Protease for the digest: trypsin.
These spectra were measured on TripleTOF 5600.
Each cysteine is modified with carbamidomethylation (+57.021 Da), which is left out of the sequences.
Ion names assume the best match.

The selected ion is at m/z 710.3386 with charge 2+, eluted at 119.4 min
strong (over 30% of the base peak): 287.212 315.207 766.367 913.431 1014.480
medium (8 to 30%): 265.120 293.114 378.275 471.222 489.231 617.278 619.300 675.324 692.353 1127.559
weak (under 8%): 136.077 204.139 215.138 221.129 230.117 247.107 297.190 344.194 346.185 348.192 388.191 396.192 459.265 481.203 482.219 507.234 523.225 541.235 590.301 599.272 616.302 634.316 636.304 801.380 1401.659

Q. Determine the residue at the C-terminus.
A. R (arginine).

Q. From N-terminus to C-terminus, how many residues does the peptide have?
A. 11 residues in total.

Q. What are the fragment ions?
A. 346.185 y3 +GNR; 459.265 y4 +L; 619.300 y5 +C; 766.367 y6 +F; 913.431 y7 +F; 1014.480 y8 +T; 1127.559 y9 +L; 293.114 b2 +EY; 801.380 b6; 388.191 b3-H2O; 489.231 b4-H2O; 636.304 b5-H2O; 265.120 a2; 215.138 LT internal; 396.192 TFF internal; 136.077 Y immonium

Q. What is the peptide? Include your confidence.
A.
1. EYLTFFCLGNR 99%